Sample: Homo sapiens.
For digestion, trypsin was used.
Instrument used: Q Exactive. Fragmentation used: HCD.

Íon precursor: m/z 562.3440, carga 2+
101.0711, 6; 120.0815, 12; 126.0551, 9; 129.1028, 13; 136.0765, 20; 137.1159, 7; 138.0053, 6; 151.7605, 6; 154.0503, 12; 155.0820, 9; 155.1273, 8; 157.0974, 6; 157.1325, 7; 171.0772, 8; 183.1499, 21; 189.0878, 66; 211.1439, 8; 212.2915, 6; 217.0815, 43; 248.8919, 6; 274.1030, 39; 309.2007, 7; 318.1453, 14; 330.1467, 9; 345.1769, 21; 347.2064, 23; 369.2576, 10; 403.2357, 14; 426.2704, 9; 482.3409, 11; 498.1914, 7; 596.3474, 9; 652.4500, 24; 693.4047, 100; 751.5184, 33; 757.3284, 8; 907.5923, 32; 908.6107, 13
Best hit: SEGVVAVLLTK[Label:13C(6)15N(2)] (confidence 99%)
PTMs: a heavy SILAC label on K11; Calculated monoisotopic mass: 1122.6740 Da; Order not shown by the fragments: S1-E2, A6-V7, L9-T10
Assignments: 155.1273 = y1 | 369.2576 = y3 | 482.3409 = y4 | 652.4500 = y6 | 751.5184 = y7 | 907.5923 = y9 | 217.0815 = b2 | 274.1030 = b3 | 137.1159 = y1-H2O | 189.0878 = a2 | 129.1028 = int(GV-CO) | 157.0974 = int(GV)